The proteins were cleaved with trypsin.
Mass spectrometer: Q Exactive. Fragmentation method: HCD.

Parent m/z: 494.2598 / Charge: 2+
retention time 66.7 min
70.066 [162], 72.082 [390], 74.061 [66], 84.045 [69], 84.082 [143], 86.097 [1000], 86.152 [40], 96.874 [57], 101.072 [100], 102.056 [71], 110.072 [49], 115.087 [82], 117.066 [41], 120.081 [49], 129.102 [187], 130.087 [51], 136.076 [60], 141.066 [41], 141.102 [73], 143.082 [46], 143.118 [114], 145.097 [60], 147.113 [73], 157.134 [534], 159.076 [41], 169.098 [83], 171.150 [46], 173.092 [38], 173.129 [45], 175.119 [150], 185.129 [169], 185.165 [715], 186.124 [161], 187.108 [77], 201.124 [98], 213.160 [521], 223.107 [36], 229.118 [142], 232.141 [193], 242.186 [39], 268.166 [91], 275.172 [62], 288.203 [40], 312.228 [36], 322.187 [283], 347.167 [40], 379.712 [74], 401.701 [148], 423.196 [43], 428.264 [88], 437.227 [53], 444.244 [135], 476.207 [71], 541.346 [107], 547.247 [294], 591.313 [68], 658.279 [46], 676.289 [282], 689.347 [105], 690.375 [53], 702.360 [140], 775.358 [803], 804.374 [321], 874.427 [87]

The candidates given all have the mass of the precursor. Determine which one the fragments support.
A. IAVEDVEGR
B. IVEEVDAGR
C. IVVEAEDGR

Candidate C: IVVEAEDGR. Count the b and y ions that match: 4 for A, 5 for B and 10 for C.

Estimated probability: 99%
Annotated peaks:
immonium V	72.082
immonium E-H2O	84.045
immonium L/I	86.097
immonium E	102.056
y_1	175.119
a_2	185.165
int VE-CO	201.124
b_2	213.160
int VE	229.118
y_2	232.141
b_3	312.228
y_3	347.167
y_4	476.207
y_5	547.247
y_6-H2O	658.279
y_6	676.289
y_7	775.358
y_8	874.427